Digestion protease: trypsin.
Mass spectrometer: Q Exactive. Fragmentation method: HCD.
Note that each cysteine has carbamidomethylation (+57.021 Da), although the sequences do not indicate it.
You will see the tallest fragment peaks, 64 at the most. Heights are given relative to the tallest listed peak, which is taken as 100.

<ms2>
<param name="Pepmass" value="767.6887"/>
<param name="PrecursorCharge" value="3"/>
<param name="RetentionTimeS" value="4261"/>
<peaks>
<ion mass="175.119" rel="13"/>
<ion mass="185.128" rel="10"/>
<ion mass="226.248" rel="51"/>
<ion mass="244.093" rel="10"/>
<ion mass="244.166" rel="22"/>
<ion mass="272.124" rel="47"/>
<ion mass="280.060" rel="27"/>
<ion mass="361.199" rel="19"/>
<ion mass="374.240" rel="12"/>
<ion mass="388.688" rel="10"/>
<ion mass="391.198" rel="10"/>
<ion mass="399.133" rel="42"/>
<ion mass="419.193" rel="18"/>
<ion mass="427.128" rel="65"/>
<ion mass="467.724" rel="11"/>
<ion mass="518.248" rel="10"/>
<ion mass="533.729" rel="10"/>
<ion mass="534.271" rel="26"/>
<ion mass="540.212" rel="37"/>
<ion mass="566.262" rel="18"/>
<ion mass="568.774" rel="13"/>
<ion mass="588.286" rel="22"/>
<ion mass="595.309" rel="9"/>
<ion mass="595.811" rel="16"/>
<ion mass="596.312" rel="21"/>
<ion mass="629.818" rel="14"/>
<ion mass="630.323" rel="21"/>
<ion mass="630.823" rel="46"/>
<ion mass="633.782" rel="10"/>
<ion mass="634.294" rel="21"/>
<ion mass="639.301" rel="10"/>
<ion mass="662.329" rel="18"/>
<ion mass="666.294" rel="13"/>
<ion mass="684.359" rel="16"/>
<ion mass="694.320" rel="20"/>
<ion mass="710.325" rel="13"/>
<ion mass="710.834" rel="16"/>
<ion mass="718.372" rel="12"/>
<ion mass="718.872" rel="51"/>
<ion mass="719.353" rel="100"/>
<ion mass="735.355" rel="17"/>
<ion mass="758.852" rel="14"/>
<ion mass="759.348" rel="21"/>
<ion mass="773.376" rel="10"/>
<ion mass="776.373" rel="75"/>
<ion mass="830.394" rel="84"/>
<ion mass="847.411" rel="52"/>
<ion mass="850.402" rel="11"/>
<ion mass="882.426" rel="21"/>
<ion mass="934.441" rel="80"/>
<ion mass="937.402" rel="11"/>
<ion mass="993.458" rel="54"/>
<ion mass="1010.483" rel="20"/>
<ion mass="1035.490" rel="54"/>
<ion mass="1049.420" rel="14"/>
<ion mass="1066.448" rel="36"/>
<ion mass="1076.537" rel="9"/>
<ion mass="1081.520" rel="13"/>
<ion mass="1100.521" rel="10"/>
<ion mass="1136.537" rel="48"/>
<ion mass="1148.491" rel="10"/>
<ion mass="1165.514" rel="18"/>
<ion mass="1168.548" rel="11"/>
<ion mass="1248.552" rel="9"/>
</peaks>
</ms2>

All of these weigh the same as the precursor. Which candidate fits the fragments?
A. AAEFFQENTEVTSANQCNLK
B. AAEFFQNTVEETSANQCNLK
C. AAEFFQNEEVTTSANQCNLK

Answer: C, AAEFFQNEEVTTSANQCNLK. Matched b and y ions: 15 for A, 14 for B and 19 for C.

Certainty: confident
Marked peaks: 374.240 -> y3+, 534.271 -> y4+, 662.329 -> y5+, 776.373 -> y6+, 388.688 -> y6++, 847.411 -> y7+, 934.441 -> y8+, 467.724 -> y8++, 1035.490 -> y9+, 518.248 -> y9++, 1136.537 -> y10+, 568.774 -> y10++, 272.124 -> b3+, 419.193 -> b4+, 566.262 -> b5+, 694.320 -> b6+, 937.402 -> b8+, 1066.448 -> b9+, 1165.514 -> b10+, 759.348 -> y6-NH3+, 1049.420 -> b9-NH3+, 1148.491 -> b10-NH3+, 1248.552 -> b11-H2O+, 391.198 -> a4+, 244.093 -> int. NE